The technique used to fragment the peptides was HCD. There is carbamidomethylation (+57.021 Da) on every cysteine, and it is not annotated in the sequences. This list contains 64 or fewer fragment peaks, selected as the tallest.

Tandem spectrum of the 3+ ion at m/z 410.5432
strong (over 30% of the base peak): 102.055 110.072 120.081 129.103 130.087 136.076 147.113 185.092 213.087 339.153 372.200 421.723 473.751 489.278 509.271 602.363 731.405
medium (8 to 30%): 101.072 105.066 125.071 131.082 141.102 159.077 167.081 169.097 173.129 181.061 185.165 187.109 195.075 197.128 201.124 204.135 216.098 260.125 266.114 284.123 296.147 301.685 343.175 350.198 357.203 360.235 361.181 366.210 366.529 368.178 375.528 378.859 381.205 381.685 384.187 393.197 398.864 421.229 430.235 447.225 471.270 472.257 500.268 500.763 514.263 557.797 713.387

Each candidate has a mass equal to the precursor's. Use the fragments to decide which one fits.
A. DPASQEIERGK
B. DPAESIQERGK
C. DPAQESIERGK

DPASQEIERGK, choice A.

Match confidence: confident, 99%
Annotation:
- imm. Q, 101.07
- imm. E, 102.06
- y1-H2O, 129.10
- y1-NH3, 130.09
- AS-CO internal, 131.08
- PA-CO internal, 141.10
- y1, 147.11
- AS internal, 159.08
- PA internal, 169.10
- a2, 185.09
- y2-NH3, 187.11
- b2-H2O, 195.08
- y2, 204.14
- b2, 213.09
- SQ internal, 216.10
- b3-H2O, 266.11
- b3, 284.12
- y5^2+, 301.69
- ERG internal, 343.18
- y6-H2O^2+, 357.20
- y3, 360.24
- y6^2+, 366.21
- y10^3+, 372.20
- PASQ internal, 384.19
- y7-H2O^2+, 421.23
- y7-NH3^2+, 421.72
- y7^2+, 430.24
- y4-H2O, 471.27
- y8^2+, 473.75
- y4, 489.28
- y9-H2O^2+, 500.27
- y9^2+, 509.27
- y10^2+, 557.80
- y5, 602.36
- y6, 731.41